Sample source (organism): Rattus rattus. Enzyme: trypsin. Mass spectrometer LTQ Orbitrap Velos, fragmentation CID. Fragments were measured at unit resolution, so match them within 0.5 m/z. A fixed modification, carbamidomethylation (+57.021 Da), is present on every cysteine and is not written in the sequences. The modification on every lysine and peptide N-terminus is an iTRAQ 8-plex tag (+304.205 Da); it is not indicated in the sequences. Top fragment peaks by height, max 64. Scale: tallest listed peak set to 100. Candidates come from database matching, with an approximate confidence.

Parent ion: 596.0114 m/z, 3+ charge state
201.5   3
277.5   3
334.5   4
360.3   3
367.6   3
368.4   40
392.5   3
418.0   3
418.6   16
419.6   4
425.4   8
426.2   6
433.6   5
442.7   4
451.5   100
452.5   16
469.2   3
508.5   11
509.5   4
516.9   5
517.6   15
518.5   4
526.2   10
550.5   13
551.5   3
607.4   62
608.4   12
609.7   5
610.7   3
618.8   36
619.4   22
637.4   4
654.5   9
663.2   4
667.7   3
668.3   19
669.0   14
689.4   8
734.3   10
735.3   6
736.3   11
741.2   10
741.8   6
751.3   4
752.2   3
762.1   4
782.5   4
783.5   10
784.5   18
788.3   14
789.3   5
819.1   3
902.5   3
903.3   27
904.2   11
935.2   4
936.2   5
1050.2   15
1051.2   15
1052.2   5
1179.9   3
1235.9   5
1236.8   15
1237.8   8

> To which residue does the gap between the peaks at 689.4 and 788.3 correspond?
The gap amounts to 98.9; the matching residue is valine (V) at residue mass 99.1.

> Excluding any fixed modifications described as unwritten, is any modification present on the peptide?
No, none to report.

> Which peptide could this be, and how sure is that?
LVGDVDFEGVK, 0.99

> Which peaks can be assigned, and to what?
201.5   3 ?
277.5   3 ?
334.5   4 ?
360.3   3 ?
367.6   3 ?
368.4   40 ?
392.5   3 ?
418.0   3 ?
418.6   16 ?
419.6   4 ?
425.4   8 ?
426.2   6 ?
433.6   5 ?
442.7   4 ?
451.5   100 y1
452.5   16 ?
469.2   3 ?
508.5   11 ?
509.5   4 ?
516.9   5 b7-H2O^2+
517.6   15 ?
518.5   4 ?
526.2   10 b7^2+
550.5   13 y2
551.5   3 y2 13C
607.4   62 y3
608.4   12 y3 13C
609.7   5 ?
610.7   3 ?
618.8   36 b9^2+
619.4   22 ?
637.4   4 ?
654.5   9 ?
663.2   4 ?
667.7   3 ?
668.3   19 b10^2+
669.0   14 ?
689.4   8 b4
734.3   10 ?
735.3   6 ?
736.3   11 y4
741.2   10 ?
741.8   6 ?
751.3   4 ?
752.2   3 ?
762.1   4 ?
782.5   4 ?
783.5   10 ?
784.5   18 ?
788.3   14 b5
789.3   5 b5 13C
819.1   3 ?
902.5   3 ?
903.3   27 ?
904.2   11 ?
935.2   4 ?
936.2   5 ?
1050.2   15 ?
1051.2   15 ?
1052.2   5 ?
1179.9   3 ?
1235.9   5 ?
1236.8   15 b9
1237.8   8 b9 13C

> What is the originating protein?
methenyltetrahydrofolate cyclohydrolase (Mthfd2, A0A8I6GID3, Rattus norvegicus), residues 332 to 342.

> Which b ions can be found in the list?
b4, b5, b7, b9 and b10.